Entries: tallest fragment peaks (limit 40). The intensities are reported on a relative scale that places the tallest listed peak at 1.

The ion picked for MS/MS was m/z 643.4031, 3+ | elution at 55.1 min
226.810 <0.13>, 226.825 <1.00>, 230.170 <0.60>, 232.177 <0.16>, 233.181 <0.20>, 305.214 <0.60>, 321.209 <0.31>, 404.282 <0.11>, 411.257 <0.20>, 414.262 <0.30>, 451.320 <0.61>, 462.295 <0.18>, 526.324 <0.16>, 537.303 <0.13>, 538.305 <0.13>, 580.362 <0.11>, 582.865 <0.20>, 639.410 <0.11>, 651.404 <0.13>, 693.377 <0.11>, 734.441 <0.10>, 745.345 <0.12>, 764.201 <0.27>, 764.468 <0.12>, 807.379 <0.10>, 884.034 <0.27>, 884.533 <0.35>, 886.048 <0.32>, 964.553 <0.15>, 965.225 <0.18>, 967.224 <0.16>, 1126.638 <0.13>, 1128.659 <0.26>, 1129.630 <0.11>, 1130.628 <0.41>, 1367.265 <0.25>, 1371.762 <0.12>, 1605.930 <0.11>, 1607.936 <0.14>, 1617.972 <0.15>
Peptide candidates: {"(+304.21)-AK(+304.21)DQLIAEK(+304.21)": 0.99}
Formula: C68[13C]21H153N15[15N]6O24
Monoisotopic mass: 1927.1924 Da
Bonds covered: 6 of 8
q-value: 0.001
Protein match: UvrABC system protein A (uvrA, Q6MKF2)
Organism: Bdellovibrio bacteriovorus
Measured neutral mass: 1927.187 Da
Residues whose order the peaks leave open: A1-D3
Interpreted peaks: 451.320 is y1, 305.214 is cleaved tag, 582.865 is b5++, 462.295 is b3++, 526.324 is b4++, 651.404 is y3, 639.410 is b6++, 580.362 is y2

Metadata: Source organism: Bdellovibrio bacteriovorus HD100. The sample: strain: HD100 and K-12 MG1655; material: cell pellet; genotype: wild type; medium: Ca/HEPES buffer. Enzyme used for proteolysis: trypsin. Instrument of acquisition: Orbitrap Fusion Lumos.